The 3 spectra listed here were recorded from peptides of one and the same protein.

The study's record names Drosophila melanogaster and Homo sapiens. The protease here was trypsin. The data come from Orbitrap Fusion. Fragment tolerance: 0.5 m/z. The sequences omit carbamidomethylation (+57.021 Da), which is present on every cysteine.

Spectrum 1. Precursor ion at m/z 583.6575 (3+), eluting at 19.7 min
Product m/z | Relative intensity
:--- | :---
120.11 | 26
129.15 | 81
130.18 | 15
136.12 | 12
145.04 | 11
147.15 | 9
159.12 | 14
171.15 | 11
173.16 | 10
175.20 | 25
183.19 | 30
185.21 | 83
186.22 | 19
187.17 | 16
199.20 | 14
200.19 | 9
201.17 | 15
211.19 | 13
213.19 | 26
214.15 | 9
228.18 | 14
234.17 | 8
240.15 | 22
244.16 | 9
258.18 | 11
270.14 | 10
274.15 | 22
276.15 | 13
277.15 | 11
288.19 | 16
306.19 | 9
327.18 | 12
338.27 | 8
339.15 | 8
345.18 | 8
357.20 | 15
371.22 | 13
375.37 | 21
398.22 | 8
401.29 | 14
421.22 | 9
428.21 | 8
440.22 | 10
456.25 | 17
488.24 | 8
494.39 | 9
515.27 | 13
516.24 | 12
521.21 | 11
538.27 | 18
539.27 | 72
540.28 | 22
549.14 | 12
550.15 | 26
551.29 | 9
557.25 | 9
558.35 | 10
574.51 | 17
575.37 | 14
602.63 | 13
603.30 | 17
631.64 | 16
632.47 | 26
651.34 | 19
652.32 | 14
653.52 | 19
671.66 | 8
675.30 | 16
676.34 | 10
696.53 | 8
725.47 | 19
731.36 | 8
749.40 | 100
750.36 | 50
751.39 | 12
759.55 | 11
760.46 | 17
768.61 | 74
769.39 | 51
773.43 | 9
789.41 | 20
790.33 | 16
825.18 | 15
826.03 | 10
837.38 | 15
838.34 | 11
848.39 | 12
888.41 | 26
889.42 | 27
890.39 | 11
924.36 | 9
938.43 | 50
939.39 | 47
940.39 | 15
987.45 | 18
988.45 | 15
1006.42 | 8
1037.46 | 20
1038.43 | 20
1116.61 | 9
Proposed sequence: GSLSVTPTSAVPLPAHSK, 99%
Peak identities: y1-H2O 129.15 | b2 145.04 | y1 147.15 | y2 234.17 | b3-H2O 240.15 | b3 258.18 | b4 345.18 | y3 371.22 | y5 539.27 | y5+i 540.28 | y13²⁺ 653.52 | y7-H2O 731.36 | y7 749.40 | y7+i 750.36 | y8 848.39 | y10 1006.42

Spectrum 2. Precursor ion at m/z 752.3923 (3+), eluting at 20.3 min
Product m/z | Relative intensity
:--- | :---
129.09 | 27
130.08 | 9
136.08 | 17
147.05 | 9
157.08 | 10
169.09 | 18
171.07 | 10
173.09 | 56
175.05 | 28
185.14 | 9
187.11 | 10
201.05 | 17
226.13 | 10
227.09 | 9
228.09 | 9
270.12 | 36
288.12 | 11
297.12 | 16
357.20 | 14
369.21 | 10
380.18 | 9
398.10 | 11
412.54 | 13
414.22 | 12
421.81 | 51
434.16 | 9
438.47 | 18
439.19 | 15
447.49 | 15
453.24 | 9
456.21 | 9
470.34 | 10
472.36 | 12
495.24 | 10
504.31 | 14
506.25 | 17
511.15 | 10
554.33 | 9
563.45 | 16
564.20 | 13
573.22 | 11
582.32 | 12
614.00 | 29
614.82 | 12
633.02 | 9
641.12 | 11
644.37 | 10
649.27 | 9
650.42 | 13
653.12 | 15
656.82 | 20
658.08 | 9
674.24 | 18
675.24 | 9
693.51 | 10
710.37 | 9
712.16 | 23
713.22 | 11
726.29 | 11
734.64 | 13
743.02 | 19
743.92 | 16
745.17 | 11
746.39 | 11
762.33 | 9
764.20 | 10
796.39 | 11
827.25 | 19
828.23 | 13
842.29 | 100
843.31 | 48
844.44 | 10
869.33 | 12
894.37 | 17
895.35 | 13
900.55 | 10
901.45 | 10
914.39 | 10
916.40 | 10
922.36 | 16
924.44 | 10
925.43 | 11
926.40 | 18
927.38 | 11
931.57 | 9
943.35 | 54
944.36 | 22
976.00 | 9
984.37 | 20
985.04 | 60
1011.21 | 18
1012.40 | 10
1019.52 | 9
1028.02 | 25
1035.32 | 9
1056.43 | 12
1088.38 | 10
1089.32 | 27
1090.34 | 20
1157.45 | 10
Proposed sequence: SSLPAGATLAAGTTITPATSSSHR, 99%
Peak identities: a2 147.05 | y1 175.05 | b3-H2O 270.12 | b3 288.12 | y8²⁺ 421.81 | b5 456.21 | b6-H2O 495.24 | y5 573.22 | b15²⁺ or y21³⁺ 656.82 | y6 674.24 | y6+i 675.24 | y8 842.29 | y8+i 843.31 | b10 869.33 | y19²⁺ 900.55 | y9-NH3 926.40 | y9-NH3+i 927.38 | y9 943.35 | y9+i 944.36 | y21²⁺ 984.37 | y10 1056.43 | y11 1157.45

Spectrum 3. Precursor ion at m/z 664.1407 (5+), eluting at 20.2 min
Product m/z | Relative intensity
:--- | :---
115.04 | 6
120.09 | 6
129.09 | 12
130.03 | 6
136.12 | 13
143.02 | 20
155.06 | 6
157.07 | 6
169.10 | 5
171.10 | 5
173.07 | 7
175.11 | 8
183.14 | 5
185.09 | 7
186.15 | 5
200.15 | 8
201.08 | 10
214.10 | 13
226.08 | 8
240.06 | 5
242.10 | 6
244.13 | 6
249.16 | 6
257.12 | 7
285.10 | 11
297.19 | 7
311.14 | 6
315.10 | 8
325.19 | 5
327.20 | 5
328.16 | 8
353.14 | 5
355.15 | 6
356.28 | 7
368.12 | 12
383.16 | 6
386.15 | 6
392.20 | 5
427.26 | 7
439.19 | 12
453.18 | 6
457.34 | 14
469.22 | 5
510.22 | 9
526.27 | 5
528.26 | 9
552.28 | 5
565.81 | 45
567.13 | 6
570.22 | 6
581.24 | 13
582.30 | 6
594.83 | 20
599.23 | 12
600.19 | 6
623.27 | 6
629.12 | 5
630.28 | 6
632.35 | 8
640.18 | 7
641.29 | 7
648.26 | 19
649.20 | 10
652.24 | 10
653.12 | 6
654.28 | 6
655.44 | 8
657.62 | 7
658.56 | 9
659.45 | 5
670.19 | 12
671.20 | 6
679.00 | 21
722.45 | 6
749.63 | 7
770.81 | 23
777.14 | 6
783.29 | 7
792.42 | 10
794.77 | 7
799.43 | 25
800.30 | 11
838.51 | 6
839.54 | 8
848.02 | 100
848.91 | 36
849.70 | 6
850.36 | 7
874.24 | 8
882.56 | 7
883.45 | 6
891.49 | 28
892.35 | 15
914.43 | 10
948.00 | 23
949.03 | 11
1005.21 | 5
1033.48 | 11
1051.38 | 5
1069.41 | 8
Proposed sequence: AAATAAAAAIAAQQAGILSPGPSPAHHHEPTTSSR, 99%
Peak identities: a2 115.04 | b2 143.02 | y1-H2O 157.07 | y1 175.11 | b3 214.10 | y2-H2O 244.13 | b4 315.10 | b5-H2O 368.12 | b5 386.15 | b6-H2O 439.19 | b7-H2O 510.22 | b7 528.26 | b8-H2O 581.24 | b8-H2O+i 582.30 | y10²⁺ or y17³⁺ 594.83 | b8 599.23 | b8+i 600.19 | y18³⁺ 632.35 | y6 648.26 | y6+i 649.20 | b9-H2O 652.24 | b9 or y19³⁺ 670.19 | y12²⁺ 679.00 | y14²⁺ 770.81 | b10 783.29 | y15²⁺ 799.43 | y16²⁺ 848.02 | y17²⁺ 891.49 | y8 914.43 | y18²⁺ 948.00 | y20²⁺ or y9-H2O 1033.48 | y9 1051.38

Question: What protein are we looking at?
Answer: Simjang, isoform E (simj, M9PF79, Drosophila melanogaster).

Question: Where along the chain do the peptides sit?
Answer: GSLSVTPTSAVPLPAHSK (248-265), SSLPAGATLAAGTTITPATSSSHR (323-346), AAATAAAAAIAAQQAGILSPGPSPAHHHEPTTSSR (657-691).

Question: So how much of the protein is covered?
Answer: Out of 937 residues, 77; that is 8%.